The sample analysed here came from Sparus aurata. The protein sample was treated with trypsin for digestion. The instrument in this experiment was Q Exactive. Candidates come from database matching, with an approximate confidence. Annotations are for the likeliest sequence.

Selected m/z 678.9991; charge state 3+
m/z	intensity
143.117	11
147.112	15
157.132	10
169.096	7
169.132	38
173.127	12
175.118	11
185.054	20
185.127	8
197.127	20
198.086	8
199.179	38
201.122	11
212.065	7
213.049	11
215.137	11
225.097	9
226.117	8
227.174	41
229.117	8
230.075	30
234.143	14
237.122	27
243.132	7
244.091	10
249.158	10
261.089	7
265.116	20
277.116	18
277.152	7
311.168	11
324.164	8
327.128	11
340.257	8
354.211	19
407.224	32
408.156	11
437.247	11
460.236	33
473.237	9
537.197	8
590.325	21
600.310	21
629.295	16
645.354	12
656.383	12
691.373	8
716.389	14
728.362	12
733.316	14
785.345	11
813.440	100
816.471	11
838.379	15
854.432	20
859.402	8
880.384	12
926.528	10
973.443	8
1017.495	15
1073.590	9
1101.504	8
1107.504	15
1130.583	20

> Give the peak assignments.
y1 +K (147.112), y2 +S (234.143), y4 +PE (460.236), y6 +GK (645.354), y7 +A (716.389), y8 +P (813.440), y8++ (407.224), y9 +L (926.528), y10 +F (1073.590), b2 +DN (230.075), b3 +P (327.128), b2-H2O (212.065), b2-NH3 (213.049), int PAG (226.117), int NPV (311.168), int PAGK (354.211), int FEM (408.156), int PVFE (473.237), int FEME (537.197), int PVFEME (733.316)

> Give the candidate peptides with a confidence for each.
DNPVFEMEFLPAGKPESK (0.99)

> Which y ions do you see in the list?
y1, y2, y4, y6, y7, y8, y9 and y10.

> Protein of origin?
Trafficking protein particle complex subunit 2 (trappc2, A0A671WDZ9), residues 14 to 31.